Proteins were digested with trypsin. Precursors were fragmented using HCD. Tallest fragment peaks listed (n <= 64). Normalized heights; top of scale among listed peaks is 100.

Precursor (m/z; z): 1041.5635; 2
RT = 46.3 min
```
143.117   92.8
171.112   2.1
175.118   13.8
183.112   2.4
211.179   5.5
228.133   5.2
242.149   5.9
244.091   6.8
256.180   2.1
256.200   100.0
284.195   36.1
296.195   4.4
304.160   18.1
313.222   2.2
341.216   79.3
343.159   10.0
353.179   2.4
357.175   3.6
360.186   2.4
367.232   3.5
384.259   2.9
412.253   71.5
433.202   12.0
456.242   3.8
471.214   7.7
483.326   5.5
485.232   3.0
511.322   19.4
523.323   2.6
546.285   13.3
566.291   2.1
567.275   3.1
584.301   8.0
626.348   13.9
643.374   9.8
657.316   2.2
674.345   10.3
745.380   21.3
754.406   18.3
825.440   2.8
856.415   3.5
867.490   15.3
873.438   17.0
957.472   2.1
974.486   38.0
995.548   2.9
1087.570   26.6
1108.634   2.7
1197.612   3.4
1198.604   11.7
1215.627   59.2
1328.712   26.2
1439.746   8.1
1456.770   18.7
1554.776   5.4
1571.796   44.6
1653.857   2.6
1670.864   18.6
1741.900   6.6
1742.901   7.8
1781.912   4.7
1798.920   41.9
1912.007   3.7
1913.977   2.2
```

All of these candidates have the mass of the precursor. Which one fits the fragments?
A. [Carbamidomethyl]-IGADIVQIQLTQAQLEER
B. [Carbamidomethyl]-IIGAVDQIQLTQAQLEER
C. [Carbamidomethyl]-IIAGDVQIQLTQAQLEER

B

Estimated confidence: high, 90%
Matched peaks: 256.200 a(2)+; 143.117 a(1)+; 341.216 b(3)+; 412.253 b(4)+; 1215.627 y(10)+; 1571.796 y(13)+; 1798.920 y(16)+; 974.486 y(8)+; 284.195 b(2)+; 1087.570 y(9)+; 1328.712 y(11)+; 745.380 y(6)+; 511.322 b(5)+; 1456.770 y(12)+; 1670.864 y(14)+; 754.406 b(7)+; 304.160 y(2)+; 873.438 y(7)+; 867.490 b(8)+; 626.348 b(6)+; 175.118 y(1)+; 546.285 y(4)+; 433.202 y(3)+; 1198.604 y(10)-NH3+; 674.345 y(5)+; 343.159 internal VDQ; 1439.746 y(12)-NH3+; 1742.901 y(15)+ M+1; 244.091 internal DQ; 1741.900 y(15)+; 242.149 internal QI; 483.326 a(5)+; 1554.776 y(13)-NH3+; 228.133 internal GAV; 456.242 internal VDQI; 1912.007 y(17)+; 357.175 internal DQI; 856.415 y(7)-NH3+; 1197.612 y(10)-H2O+; 485.232 internal DQIQ; 995.548 b(9)+; 384.259 a(4)+; 1108.634 b(10)+; 313.222 a(3)+; 657.316 y(5)-NH3+; 171.112 b(1)+